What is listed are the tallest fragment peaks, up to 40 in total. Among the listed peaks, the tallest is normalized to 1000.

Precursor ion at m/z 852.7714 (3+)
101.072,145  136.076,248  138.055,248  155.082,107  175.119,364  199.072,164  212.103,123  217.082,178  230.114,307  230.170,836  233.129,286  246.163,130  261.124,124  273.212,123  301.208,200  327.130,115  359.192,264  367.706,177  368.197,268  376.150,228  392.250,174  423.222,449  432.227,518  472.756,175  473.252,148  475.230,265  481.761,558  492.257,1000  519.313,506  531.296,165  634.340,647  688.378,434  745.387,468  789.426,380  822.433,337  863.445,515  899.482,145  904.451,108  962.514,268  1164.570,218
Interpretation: (+229.16)-W(+3.99)VDTQVVLAM(+15.99)PYDTPVPGYR
Certainty: high, 90%
Runners-up: none
Mass error: -0.4 ppm; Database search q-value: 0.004; Observed mass: 2555.292 Da
Annotated peaks: [(101.072, "imm(Q)"), (136.076, "imm(Y)"), (155.082, "int. PG"), (175.119, "y1"), (199.072, "int. DT-H2O"), (212.103, "int. TQ-H2O"), (217.082, "int. DT"), (230.114, "int. TQ"), (230.170, "tag ion"), (233.129, "int. PY-CO"), (261.124, "int. PY"), (376.150, "int. PYD"), (392.250, "a1"), (475.230, "y4-NH3"), (492.257, "y4"), (519.313, "b2"), (634.340, "b3"), (688.378, "y6"), (789.426, "y7"), (863.445, "b5"), (904.451, "y8"), (962.514, "b6"), (1164.570, "y10")]

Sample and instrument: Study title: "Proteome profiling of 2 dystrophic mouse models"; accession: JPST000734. Origin (species): Mus musculus. Muscle cryosections lysed in SDS, filter-aided digestion with trypsin, TMT10plex labelling, IPG-IEF pH 3.7-4.9 peptide fractionation; nanoLC C18 with DMSO/formic acid gradient, Q Exactive data-dependent top-5 HCD. Sample conditions: strain: C57BL/6 background; material: tibialis anterior muscle; health: mixed: healthy and Duchenne muscular dystrophy models; time: 16 weeks of age; multiplexed genotypes: wild type, mdx, mdx52 (3 mice each); fraction: IEF fraction 24. The proteins underwent trypsin digestion. Fragmentation: HCD; instrument: Q Exactive.